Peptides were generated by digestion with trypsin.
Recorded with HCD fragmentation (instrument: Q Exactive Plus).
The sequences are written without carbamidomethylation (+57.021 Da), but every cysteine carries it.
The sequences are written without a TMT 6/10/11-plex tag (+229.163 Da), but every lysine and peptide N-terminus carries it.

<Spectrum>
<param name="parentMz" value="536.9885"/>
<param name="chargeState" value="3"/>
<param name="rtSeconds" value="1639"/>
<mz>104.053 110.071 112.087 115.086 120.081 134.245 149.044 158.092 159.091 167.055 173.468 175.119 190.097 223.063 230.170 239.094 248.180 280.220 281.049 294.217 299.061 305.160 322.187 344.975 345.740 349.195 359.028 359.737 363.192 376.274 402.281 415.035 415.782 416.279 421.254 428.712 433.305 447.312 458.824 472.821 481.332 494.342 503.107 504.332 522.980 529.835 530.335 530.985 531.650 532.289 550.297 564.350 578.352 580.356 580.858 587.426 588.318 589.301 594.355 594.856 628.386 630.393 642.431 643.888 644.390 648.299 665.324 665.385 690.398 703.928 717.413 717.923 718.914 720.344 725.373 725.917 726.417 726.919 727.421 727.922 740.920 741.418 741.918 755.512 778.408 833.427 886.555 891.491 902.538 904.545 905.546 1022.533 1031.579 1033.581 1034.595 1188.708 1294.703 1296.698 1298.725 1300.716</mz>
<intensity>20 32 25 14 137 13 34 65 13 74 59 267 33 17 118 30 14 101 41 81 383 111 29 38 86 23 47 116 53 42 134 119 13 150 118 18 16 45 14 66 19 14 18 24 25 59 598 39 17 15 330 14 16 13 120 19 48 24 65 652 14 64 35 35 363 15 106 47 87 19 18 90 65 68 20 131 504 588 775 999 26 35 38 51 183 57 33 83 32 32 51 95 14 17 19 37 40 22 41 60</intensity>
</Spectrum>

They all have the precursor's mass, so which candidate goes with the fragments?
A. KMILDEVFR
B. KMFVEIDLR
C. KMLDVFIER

Result: A, KMILDEVFR.

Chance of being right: 99%
Ions assigned: 175.119 -> y1 | 322.187 -> y2 | 421.254 -> y3 | 550.297 -> y4 | 665.324 -> y5 | 778.408 -> y6 | 891.491 -> y7 | 1022.533 -> y8 | 587.426 -> b1 | 294.217 -> b1²⁺ | 359.737 -> b2²⁺ | 416.279 -> b3²⁺ | 472.821 -> b4²⁺ | 530.335 -> b5²⁺ | 1188.708 -> b6 | 594.856 -> b6²⁺ | 644.390 -> b7²⁺ | 717.923 -> b8²⁺ | 158.092 -> y1-NH3 | 305.160 -> y2-NH3 | 532.289 -> y4-H2O | 648.299 -> y5-NH3 | 530.985 -> precursor-H2O³⁺ | 104.053 -> Imm-M | 112.087 -> Imm-R-NH3 | 120.081 -> Imm-F | 230.170 -> whole tag
Probable co-eluting peptide: TQEHMLLQLLR (3+), giving 588.318 -> b3 | 642.431 -> y5 | 725.373 -> b4 | 755.512 -> y6 | 886.555 -> y7